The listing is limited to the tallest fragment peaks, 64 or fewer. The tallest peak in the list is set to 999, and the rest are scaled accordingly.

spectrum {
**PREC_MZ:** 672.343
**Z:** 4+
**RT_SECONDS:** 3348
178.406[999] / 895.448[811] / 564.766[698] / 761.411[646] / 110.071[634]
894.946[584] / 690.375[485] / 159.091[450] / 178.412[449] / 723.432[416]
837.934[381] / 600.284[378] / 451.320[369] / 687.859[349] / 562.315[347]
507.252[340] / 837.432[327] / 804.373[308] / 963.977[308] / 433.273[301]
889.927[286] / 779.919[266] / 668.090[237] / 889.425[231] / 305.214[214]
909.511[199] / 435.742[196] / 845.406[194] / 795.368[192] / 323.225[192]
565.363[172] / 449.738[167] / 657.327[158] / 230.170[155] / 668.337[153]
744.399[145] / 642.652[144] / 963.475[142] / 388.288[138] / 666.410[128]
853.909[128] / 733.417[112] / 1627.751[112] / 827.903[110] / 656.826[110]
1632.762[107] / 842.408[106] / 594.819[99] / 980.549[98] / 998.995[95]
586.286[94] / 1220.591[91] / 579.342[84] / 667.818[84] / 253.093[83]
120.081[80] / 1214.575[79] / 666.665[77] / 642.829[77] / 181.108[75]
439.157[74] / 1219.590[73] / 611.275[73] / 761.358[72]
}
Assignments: nothing assigned
Peptide: unknown

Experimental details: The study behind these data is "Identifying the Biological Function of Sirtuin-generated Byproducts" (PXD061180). Sample organism: Homo sapiens. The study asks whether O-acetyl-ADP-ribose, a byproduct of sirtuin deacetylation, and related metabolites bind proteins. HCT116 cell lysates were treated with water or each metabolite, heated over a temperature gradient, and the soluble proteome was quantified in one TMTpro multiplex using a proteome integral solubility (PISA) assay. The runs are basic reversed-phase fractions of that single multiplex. Conditions of this sample: strain: HCT116; material: cell lysate; extract: soluble fraction after 48-58 °C heat gradient; multiplexed treatments: water control, O-acetyl-ADP-ribose, ADP-ribose, nicotinamide, NAD, AMP (1 mM each). Proteolysis was carried out with trypsin. Mass spectrometer: Orbitrap Fusion Lumos. Fragmentation method: HCD.